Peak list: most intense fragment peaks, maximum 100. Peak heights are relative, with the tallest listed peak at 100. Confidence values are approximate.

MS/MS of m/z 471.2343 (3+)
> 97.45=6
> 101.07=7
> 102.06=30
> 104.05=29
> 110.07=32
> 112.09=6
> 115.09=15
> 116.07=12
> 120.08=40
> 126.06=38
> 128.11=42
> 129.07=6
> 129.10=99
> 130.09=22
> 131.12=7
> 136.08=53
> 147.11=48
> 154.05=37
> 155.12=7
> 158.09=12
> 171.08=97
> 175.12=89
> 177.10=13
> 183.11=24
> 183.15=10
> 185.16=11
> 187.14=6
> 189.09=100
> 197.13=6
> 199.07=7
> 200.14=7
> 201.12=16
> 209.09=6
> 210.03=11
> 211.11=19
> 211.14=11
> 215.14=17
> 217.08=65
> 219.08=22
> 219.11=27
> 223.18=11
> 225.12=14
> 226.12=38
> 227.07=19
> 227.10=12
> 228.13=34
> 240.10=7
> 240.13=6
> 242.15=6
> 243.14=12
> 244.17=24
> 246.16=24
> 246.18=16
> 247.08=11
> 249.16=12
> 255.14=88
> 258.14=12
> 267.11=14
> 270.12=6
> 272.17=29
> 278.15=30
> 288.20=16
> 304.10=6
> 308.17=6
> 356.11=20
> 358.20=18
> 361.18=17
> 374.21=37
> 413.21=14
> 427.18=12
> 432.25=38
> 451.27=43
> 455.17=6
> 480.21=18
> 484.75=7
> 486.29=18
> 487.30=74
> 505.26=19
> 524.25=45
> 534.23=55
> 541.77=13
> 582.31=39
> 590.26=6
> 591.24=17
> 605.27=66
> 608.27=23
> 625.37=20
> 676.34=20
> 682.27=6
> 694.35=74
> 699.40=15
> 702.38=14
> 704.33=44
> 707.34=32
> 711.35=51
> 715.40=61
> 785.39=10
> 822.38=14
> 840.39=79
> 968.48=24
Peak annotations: 175.12 = y1, 288.20 = y2, 451.27 = y3, 582.31 = y4, 711.35 = y5, 840.39 = y6, 968.48 = y7, 484.75 = y7^2, 541.77 = y8^2, 217.08 = b2, 158.09 = y1-17, 822.38 = y6-18, 199.07 = b2-18, 427.18 = b4-17, 189.09 = a2, 102.06 = imm E, 104.05 = imm M, 112.09 = imm R-17, 136.08 = imm Y
Likeliest peptide: SEINKEEMYIR (99%)
Modifications: none | Calculated monoisotopic mass: 1410.6813 Da | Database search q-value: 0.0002 | Source protein: Dedicator of cytokinesis protein 3 (Dock3, Q8CIQ7) | Location: 1226-1236 | Residues the ladder does not order: S1-E2

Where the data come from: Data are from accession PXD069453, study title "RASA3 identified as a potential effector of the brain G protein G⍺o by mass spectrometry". The sample comes from Mus musculus. The sample: material: whole brain lysate immunoprecipitate; treatment: anti-Gαo IP, GTPγS; dose: 100 µM nucleotide; extract: gel plug in-gel tryptic digest. The digesting enzyme was trypsin. Data acquired on Q Exactive Plus.